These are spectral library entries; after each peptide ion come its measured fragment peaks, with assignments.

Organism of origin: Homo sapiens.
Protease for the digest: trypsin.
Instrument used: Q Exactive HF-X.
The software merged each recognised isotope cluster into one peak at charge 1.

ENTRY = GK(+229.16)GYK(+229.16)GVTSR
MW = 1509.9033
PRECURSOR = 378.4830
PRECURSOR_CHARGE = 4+
| MZ | I(rel) | annotation |
| :-: | :-: | :-: |
| 112.087 | 3 | imm R-NH3 |
| 115.087 | 2 |  |
| 116.071 | 2 |  |
| 119.049 | 4 |  |
| 136.076 | 79 | imm Y |
| 148.076 | 4 |  |
| 157.098 | 3 | int GV |
| 157.126 | 46 |  |
| 158.093 | 7 | y1-NH3 |
| 161.092 | 2 | int TS-CO |
| 165.639 | 6 |  |
| 175.119 | 20 | y1 |
| 189.087 | 3 | int TS |
| 193.098 | 26 | int GY-CO |
| 194.150 | 6 |  |
| 215.043 | 4 |  |
| 221.093 | 2 | int GY |
| 221.174 | 3 |  |
| 229.167 | 2 |  |
| 230.171 | 100 | cleaved tag |
| 245.125 | 8 | y2-NH3 |
| 247.145 | 2 |  |
| 262.152 | 6 | y2 |
| 313.244 | 18 |  |
| 319.173 | 3 |  |
| 330.271 | 11 |  |
| 345.189 | 2 | y3-H2O |
| 346.173 | 4 | y3-NH3 |
| 363.199 | 33 | y3 |
| 386.261 | 12 |  |
| 387.292 | 2 | a2 |
| 398.260 | 3 | b2-NH3 |
| 415.287 | 49 | b2 |
| 432.314 | 6 |  |
| 443.283 | 8 |  |
| 444.315 | 4 | a3 |
| 454.297 | 3 | b3-H2O |
| 462.268 | 5 | y4 |
| 472.309 | 27 | b3 |
| 486.362 | 3 |  |
| 488.823 | 10 |  |
| 490.326 | 7 |  |
| 505.335 | 13 |  |
| 514.356 | 4 | int K(+229.16)GV |
| 519.290 | 26 | y5 |
| 533.330 | 5 |  |
| 560.341 | 7 |  |
| 578.351 | 3 | int K(+229.16)GY |
| 589.368 | 9 |  |
| 607.378 | 7 | a4 |
| 635.373 | 3 | b4 |
| 719.419 | 5 |  |
| 721.432 | 3 |  |
| 722.430 | 4 |  |
| 832.523 | 3 |  |
| 858.537 | 2 | y6-H2O |
| 876.548 | 67 | y6 |
| 939.509 | 2 |  |
| 942.518 | 3 |  |
| 964.638 | 4 | a5 |
| 992.632 | 4 | b5 |
| 1002.617 | 2 |  |
| 1096.634 | 25 | y8 |
| 1133.764 | 21 |  |
$$$$
Chance of being right: 0.99